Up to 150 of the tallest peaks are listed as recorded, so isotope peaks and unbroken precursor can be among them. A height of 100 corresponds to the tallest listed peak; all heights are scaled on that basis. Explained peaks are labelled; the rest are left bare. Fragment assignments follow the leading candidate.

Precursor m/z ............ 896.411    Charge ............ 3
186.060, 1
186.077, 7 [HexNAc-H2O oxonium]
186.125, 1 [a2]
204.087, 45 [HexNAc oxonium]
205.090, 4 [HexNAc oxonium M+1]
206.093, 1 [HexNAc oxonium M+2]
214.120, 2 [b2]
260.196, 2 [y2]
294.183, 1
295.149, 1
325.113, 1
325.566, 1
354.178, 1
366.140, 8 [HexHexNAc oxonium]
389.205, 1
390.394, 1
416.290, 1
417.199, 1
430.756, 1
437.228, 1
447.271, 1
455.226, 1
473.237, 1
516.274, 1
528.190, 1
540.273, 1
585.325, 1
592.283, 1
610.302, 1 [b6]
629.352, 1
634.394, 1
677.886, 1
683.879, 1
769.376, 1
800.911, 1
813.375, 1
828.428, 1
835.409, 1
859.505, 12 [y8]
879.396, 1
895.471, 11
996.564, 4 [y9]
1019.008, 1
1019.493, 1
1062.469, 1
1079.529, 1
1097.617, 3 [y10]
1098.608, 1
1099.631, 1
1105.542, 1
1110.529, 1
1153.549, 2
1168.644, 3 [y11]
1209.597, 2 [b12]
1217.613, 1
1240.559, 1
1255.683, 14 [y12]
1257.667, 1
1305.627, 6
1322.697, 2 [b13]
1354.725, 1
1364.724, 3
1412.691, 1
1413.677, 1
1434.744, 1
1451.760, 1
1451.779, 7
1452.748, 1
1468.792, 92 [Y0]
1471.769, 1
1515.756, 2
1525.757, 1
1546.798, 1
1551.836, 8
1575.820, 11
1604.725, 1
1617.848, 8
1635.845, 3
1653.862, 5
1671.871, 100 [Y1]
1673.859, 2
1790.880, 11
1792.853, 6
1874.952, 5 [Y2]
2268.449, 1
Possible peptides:
1. N[Glycan:HexNAc2Hex5]VSATHPQFAGVIK as its M+2 isotope - highly likely, 90%
Modified residues: an N-glycan of composition HexNAc2Hex5 on N1 | Chemical formula: C112H181N21O54 | Bond coverage: 7 of 13 | From protein: Apolipoprotein B-100 (apobb.2, A0A8M1RMK1) | Organism: Danio rerio | Order not fixed by the main ion series: N1-V2, P7-V12

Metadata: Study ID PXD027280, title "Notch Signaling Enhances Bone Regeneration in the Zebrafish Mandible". Material from Danio rerio was analysed. Sample conditions: material: regenerating mandible tissue. The proteins underwent trypsin digestion. Recorded on Q Exactive HF. Processing: isotope clusters collapsed and converted to charge 1; other peaks left as measured.